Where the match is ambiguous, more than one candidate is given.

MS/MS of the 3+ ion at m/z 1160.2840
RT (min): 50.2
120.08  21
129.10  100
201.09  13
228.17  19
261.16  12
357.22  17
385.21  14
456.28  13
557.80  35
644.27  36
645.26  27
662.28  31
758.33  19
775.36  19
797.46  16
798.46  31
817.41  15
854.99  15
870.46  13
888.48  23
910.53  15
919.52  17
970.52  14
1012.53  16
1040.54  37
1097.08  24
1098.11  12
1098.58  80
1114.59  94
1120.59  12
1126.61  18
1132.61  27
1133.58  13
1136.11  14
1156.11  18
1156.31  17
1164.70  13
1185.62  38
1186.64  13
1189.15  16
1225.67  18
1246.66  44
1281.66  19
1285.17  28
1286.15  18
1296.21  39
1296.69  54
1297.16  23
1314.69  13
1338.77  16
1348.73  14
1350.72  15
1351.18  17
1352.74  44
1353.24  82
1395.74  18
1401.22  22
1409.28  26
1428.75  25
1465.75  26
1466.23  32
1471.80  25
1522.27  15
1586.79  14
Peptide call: EAFENAILVDLALGGSTNTTLHIPAIANEIENK (0.90)
Modifications: none | Elemental formula: C153H248N40O52 | Backbone bonds with an ion: 13 of 32 | Protein match: Dihydroxy-acid dehydratase (ilvD, Q6M0F3) | Position in protein: 252-284 | Taxon: Methanococcus maripaludis | Measured neutral mass: 3477.830 Da
Fragment assignments:
mz,ion
129.10,y1-H2O
1353.24,y26 2+ iso1
1098.58,y10
1246.66,y24 2+
1352.74,y26 2+
1296.21,y25 2+
1040.54,y20 2+
644.27,b6-H2O
662.28,b6
1132.61,y22 2+
645.26,b6-NH3
1409.28,y27 2+
1097.08,y21 2+
120.08,imm. F
775.36,b7
758.33,b7-NH3
1189.15,y23 2+
817.41,y7
1348.73,y12
201.09,b2
261.16,y2

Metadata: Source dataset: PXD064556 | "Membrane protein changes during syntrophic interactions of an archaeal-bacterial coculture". Species listed for the study: Nitratidesulfovibrio vulgaris str. Hildenborough and Methanococcus maripaludis S2. The sample: treatment: monoculture; material: whole cells; medium: CCMA medium, anaerobic, 37 °C; time: stationary phase. Proteolytic enzyme: trypsin. Spectra were acquired by HCD fragmentation; the instrument was Orbitrap Exploris 480.